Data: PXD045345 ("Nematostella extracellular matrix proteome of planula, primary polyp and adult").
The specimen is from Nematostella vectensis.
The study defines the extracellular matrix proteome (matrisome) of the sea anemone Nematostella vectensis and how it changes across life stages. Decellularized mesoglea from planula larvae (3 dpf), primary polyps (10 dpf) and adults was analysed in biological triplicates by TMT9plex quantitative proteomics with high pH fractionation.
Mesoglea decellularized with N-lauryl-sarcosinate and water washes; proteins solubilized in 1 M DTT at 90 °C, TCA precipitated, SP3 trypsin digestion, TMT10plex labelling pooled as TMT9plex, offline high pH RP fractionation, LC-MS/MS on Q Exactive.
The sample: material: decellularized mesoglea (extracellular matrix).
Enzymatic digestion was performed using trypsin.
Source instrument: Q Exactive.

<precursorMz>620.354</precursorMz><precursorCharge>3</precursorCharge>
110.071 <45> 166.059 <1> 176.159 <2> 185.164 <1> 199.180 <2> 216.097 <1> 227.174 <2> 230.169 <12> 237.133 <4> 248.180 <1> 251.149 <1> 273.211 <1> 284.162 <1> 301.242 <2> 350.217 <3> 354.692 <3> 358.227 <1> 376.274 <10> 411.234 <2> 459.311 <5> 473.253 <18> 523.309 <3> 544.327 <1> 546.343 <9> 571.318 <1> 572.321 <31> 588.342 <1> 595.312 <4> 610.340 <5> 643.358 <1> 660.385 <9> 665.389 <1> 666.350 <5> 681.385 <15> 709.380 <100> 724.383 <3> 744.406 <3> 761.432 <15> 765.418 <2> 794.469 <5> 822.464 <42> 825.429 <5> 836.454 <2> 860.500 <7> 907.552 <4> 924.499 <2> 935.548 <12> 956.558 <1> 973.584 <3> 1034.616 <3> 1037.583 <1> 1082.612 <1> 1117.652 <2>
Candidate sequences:
- (+229.16)-QDVHLLVTNSM(+15.99)K(+229.16)	99%
Chemical formula: C75[13C]8H141N19[15N]2O24S; Theoretical neutral mass: 1858.0388 Da; Explained intensity: 91%; Backbone bonds with an ion: 11 of 11; Source protein: Clathrin/coatomer adaptor adaptin-like N-terminal domain-containing protein (NEMVEDRAFT_v1g102295, A7S2T7); Position in protein: 97-108; Observed mass: 1858.040 Da
What each peak is:
mz,ion
376.27,y1
523.31,y2
610.34,y3
724.38,y4
825.43,y5
924.50,y6
1037.58,y7
358.23,b1
473.25,b2
572.32,b3
709.38,b4
822.46,b5
935.55,b6
1034.62,b7
459.31,y2-CH4SO
546.34,y3-CH4SO
660.39,y4-CH4SO
761.43,y5-CH4SO
860.50,y6-CH4SO
973.58,y7-CH4SO
1117.65,b8-H2O
544.33,a3
681.39,a4
794.47,a5
907.55,a6
199.18,internal-LL-CO
216.10,internal-TN
227.17,internal-LL
237.13,internal-VH
251.15,internal-HL
350.22,internal-VHL
110.07,Imm-H
230.17,cleaved tag